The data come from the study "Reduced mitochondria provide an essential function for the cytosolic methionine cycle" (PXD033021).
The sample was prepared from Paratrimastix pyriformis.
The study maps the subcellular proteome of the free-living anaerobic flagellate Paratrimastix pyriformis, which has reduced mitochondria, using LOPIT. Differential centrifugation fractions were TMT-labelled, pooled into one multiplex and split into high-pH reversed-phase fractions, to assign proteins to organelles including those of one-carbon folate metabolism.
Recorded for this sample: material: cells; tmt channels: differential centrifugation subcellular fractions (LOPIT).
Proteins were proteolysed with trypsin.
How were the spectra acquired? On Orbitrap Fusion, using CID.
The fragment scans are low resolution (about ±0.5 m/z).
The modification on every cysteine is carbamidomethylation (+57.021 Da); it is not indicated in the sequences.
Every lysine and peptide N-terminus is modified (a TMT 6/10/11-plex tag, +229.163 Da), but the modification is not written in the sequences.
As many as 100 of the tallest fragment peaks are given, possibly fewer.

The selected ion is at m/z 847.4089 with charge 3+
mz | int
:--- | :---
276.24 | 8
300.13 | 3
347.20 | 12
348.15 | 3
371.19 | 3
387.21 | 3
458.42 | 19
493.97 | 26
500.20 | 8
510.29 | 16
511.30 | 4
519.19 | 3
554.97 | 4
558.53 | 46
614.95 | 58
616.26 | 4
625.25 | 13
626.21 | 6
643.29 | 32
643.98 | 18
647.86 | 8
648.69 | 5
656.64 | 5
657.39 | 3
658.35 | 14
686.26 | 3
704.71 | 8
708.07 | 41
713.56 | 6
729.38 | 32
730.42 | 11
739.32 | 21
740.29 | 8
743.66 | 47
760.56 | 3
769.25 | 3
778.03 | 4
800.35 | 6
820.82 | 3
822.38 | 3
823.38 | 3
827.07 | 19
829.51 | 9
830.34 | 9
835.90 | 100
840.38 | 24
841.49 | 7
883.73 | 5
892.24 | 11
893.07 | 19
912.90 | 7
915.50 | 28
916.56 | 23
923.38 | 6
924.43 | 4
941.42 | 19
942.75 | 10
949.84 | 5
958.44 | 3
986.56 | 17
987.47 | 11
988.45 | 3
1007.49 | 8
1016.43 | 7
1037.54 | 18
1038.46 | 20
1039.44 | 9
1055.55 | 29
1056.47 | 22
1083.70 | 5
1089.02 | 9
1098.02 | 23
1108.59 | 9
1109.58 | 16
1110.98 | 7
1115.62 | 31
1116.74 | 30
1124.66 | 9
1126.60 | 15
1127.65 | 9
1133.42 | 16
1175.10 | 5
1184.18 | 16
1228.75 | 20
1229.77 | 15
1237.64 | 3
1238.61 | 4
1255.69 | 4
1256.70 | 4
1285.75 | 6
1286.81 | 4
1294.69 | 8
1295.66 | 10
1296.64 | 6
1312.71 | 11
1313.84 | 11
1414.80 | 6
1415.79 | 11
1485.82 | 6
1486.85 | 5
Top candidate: AEEVAWAELGEANTTNDYATR, near certain, 99%
Modified residues: only the fixed ones; Explained intensity: 61%; Bond coverage: 16 of 20; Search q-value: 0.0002
Fragment assignments:
y2: 276.24
y3: 347.20
b6++: 458.42
b7++: 493.97
y4: 510.29
y4 isotope: 511.30
b8++: 558.53
b9++: 614.95
y5: 625.25
y5 isotope: 626.21
b10++: 643.29
b4: 658.35
b11++: 708.07
y13++: 713.56
b5: 729.38
b5 isotope: 730.42
y6: 739.32
y6 isotope: 740.29
b12++: 743.66
y14++: 778.03
y7-H2O: 822.38
y7-NH3: 823.38
y7: 840.38
y7 isotope: 841.49
b6: 915.50
y8-H2O: 923.38
y8: 941.42
b7: 986.56
b7 isotope: 987.47
y9-H2O: 1037.54
y9-NH3: 1038.46
y9-NH3 isotope: 1039.44
y9: 1055.55
y9 isotope: 1056.47
b8: 1115.62
y10: 1126.60
y10 isotope: 1127.65
b19++: 1133.42
b9: 1228.75
b9 isotope: 1229.77
y11: 1255.69
y11 isotope: 1256.70
b10: 1285.75
b10 isotope: 1286.81
y12: 1312.71
y12 isotope: 1313.84
b11: 1414.80
b12: 1485.82
b12 isotope: 1486.85